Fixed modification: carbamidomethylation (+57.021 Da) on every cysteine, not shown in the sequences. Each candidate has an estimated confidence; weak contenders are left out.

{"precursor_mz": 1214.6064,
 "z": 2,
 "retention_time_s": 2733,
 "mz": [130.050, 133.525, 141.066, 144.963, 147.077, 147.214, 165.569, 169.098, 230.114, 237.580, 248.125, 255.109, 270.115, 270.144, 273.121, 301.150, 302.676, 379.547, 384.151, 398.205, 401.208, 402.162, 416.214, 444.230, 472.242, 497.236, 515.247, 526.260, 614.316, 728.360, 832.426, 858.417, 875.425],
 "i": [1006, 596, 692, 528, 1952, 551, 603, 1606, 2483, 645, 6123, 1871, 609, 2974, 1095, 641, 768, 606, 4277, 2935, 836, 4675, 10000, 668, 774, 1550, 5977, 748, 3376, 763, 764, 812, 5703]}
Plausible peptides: {"[Carbamyl]-AGTELVNFLSYFVELGTQPATQ": "about even, 40%"}
Identified fragments: 130.050 [y1-NH3]; 147.077 [y1]; 169.098 [internal PA]; 230.114 [y2-H2O]; 248.125 [y2]; 255.109 [b3-H2O]; 270.144 [internal PAT]; 273.121 [b3]; 301.150 [y3-H2O]; 384.151 [b4-H2O]; 398.205 [y4-H2O]; 402.162 [b4]; 416.214 [y4]; 497.236 [b5-H2O]; 515.247 [b5]; 526.260 [y5-H2O]; 614.316 [b6]; 728.360 [b7]; 875.425 [b8]

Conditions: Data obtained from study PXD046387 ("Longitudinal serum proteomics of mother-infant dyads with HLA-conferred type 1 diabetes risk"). organism=Homo sapiens. Sample details: material: serum; clinical group: HLA-conferred type 1 diabetes risk; time: time of delivery. Protein cleavage by trypsin. Acquisition details: instrument Q Exactive HF, fragmentation HCD.